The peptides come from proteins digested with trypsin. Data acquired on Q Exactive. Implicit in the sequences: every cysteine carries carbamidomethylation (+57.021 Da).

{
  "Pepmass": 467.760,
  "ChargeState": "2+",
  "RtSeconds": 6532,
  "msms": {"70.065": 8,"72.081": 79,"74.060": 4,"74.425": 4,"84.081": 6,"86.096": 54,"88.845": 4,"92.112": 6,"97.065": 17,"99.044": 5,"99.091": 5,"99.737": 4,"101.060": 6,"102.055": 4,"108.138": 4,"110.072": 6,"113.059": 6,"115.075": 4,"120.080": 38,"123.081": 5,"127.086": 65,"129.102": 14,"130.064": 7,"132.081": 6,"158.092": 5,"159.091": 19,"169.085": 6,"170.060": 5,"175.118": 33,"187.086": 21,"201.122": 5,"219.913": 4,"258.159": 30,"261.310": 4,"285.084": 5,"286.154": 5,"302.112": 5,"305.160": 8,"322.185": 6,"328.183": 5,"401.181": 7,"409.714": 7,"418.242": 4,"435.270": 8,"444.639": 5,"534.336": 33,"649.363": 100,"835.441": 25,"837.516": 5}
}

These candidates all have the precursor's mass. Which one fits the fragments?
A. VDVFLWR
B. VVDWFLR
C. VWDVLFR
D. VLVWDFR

Select C (VWDVLFR). Compare the matched b and y ions: 2 for A, 3 for B, 8 for C and 3 for D.

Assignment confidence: high
Peak labels: 72.081 [immonium V], 86.096 [immonium L/I], 120.080 [immonium F], 158.092 [y1-NH3], 159.091 [immonium W], 175.118 [y1], 258.159 [a2], 286.154 [b2], 302.112 [internal WD], 305.160 [y2-NH3], 322.185 [y2], 328.183 [internal DVL], 401.181 [b3], 409.714 [y6-NH3++], 418.242 [y3-NH3], 435.270 [y3], 534.336 [y4], 649.363 [y5], 835.441 [y6]